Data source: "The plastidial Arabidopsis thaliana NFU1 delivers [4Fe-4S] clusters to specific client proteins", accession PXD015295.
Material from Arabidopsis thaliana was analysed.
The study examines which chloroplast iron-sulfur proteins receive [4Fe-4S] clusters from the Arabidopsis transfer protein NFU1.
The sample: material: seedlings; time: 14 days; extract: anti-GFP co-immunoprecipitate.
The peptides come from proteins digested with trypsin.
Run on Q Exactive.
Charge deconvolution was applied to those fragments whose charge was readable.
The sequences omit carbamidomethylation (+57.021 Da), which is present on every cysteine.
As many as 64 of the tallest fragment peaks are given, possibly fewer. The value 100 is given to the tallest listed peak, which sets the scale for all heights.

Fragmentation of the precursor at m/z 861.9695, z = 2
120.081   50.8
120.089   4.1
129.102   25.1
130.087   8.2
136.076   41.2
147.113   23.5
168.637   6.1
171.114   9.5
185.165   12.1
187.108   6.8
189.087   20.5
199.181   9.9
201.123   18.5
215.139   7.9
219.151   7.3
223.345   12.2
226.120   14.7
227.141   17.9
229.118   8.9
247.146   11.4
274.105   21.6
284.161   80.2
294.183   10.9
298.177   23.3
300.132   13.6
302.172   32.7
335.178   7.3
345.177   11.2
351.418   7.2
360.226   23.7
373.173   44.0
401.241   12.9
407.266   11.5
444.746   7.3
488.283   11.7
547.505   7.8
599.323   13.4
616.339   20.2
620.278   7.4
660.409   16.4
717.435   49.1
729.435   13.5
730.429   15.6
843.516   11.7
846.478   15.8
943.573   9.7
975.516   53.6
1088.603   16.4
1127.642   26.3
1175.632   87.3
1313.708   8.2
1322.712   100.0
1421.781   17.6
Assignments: 120.081 [imm(F)], 129.102 [y(1)-H2O], 130.087 [y(1)-NH3], 147.113 [y(1)], 189.087 [b(2)], 201.123 [int SI], 219.151 [int VF-CO], 247.146 [int VF], 284.161 [b(3)-H2O], 294.183 [y(2)], 302.172 [b(3)], 401.241 [b(4)], 407.266 [y(3)], 660.409 [y(6)], 717.435 [y(7)], 846.478 [y(8)], 975.516 [y(9)], 1088.603 [y(10)], 1175.632 [y(11)], 1322.712 [y(12)], 1421.781 [y(13)]
First choice: TSIVFSLEEGPGVLFK
P(correct): 0.99
Not ruled out: n/a
Theoretical neutral mass: 1721.9240 Da
Precursor mass error: +0.3 ppm
Intensity explained: 60%
Bonds covered: 12 of 15
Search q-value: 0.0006